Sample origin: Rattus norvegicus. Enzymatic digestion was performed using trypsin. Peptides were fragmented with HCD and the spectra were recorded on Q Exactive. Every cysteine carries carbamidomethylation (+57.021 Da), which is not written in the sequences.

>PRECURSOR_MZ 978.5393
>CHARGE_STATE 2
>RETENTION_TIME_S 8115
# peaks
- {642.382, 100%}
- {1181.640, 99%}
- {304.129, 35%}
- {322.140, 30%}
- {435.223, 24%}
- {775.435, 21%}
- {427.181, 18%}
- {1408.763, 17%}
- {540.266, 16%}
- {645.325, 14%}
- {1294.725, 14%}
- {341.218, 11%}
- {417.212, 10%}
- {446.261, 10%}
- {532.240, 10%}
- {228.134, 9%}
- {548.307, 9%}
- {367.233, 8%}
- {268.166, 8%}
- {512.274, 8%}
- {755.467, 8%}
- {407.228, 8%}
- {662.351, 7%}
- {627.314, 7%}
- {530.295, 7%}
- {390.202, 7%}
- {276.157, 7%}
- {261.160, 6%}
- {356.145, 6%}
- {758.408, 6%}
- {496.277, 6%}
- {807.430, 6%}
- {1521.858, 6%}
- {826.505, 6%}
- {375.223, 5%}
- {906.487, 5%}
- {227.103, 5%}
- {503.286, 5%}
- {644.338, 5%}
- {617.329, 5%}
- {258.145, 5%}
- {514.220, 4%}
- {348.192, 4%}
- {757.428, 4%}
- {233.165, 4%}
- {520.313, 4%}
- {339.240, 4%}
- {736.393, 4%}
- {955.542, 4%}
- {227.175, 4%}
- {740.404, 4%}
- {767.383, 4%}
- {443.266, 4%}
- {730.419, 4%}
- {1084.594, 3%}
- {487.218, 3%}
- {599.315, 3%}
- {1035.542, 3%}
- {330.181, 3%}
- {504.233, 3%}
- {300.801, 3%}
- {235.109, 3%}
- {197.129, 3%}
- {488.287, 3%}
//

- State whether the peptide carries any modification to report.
  No, there is none to report.

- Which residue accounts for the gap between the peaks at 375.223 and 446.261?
  The residue matching the gap of 71.038 is alanine (A), residue mass 71.037.

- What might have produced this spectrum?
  {"SSFLLNLPEEAIPVAVEK": 0.99}

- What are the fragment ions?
  197.129 = internal PV | 227.103 = internal PE | 227.175 = internal LL | 228.134 = internal LN | 233.165 = internal FL-CO | 235.109 = internal SF | 258.145 = y2-H2O | 261.160 = internal FL | 268.166 = internal PVA | 276.157 = y2 | 304.129 = b3-H2O | 322.140 = b3 | 330.181 = internal SFL-H2O | 341.218 = internal LLN | 348.192 = internal SFL | 356.145 = internal PEE | 367.233 = internal PVAV | 375.223 = y3 | 407.228 = a4 | 417.212 = b4-H2O | 427.181 = internal PEEA | 435.223 = b4 | 446.261 = y4 | 488.287 = internal FLLN | 496.277 = internal PVAVE | 520.313 = a5 | 530.295 = b5-H2O | 540.266 = internal PEEAI | 548.307 = b5 | 642.382 = y6 | 644.338 = b6-H2O | 645.325 = b6-NH3 | 662.351 = b6 | 755.467 = y7 | 757.428 = b7-H2O | 758.408 = b7-NH3 | 775.435 = b7 | 826.505 = y8 | 955.542 = y9 | 1084.594 = y10 | 1181.640 = y11 | 1294.725 = y12 | 1408.763 = y13 | 1521.858 = y14

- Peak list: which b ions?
  b3, b4, b5, b6 and b7.